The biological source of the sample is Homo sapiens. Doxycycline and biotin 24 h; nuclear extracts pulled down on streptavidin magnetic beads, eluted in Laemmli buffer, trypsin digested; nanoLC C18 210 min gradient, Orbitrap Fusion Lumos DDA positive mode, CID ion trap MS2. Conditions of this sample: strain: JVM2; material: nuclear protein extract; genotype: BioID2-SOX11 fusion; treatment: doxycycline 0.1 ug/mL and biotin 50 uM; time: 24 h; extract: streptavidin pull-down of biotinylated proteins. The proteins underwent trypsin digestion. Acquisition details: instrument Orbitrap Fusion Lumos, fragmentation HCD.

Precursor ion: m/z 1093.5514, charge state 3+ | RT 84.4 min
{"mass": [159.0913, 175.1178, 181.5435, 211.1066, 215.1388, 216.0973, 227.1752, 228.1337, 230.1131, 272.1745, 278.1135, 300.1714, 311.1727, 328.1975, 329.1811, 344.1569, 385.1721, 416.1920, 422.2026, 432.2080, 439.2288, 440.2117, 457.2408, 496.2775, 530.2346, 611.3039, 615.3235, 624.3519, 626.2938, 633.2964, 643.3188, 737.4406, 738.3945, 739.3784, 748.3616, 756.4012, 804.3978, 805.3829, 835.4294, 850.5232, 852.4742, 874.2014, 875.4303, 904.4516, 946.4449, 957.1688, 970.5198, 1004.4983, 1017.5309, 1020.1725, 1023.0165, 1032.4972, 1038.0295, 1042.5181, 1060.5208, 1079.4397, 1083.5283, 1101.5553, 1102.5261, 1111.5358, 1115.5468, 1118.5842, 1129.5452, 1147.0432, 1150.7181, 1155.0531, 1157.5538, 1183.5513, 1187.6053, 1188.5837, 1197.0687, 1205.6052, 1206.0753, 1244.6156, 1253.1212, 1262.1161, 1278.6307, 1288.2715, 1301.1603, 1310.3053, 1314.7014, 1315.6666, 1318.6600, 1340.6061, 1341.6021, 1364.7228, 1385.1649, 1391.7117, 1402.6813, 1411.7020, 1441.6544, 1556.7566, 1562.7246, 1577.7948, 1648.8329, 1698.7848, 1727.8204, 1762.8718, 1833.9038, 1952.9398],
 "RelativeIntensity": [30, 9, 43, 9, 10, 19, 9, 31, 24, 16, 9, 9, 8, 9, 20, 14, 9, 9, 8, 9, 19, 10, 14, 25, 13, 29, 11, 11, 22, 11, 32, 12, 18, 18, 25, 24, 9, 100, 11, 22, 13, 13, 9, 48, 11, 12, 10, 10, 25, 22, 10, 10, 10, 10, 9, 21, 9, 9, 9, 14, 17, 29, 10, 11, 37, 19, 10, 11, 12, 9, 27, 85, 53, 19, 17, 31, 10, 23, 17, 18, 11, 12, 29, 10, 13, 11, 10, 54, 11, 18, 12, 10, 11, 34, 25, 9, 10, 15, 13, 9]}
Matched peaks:
496.2775 → y4
611.3039 → y5
748.3616 → y6
805.3829 → y7
904.4516 → y8
1017.5309 → y9
1118.5842 → y10
1205.6052 → y11
1391.7117 → y12
1577.7948 → y13
1648.8329 → y14
1762.8718 → y15
1833.9038 → y16
1032.4972 → y18++
1111.5358 → y20++
1155.0531 → y21++
1262.1161 → y23++
1318.6600 → y24++
1411.7020 → y25++
228.1337 → b2
329.1811 → b3
457.2408 → b4
643.3188 → b5
756.4012 → b6
1101.5553 → y10-NH3
1187.6053 → y11-H2O
1188.5837 → y11-NH3
1102.5261 → y20-H2O++
1197.0687 → y22-NH3++
1253.1212 → y23-H2O++
1402.6813 → y25-H2O++
211.1066 → b2-NH3
311.1727 → b3-H2O
439.2288 → b4-H2O
440.2117 → b4-NH3
626.2938 → b5-NH3
738.3945 → b6-H2O
739.3784 → b6-NH3
615.3235 → a5
215.1388 → internal-LT
216.0973 → internal-NT
227.1752 → internal-LL
230.1131 → internal-TQ
272.1745 → internal-WL-CO
300.1714 → internal-WL
344.1569 → internal-NTQ
416.1920 → internal-TQW
530.2346 → internal-NTQW
159.0913 → immonium W
Shortlist:
#1 INTQWLLTSGTTEANAWK(cm)STLVGHDTFTK | 0.75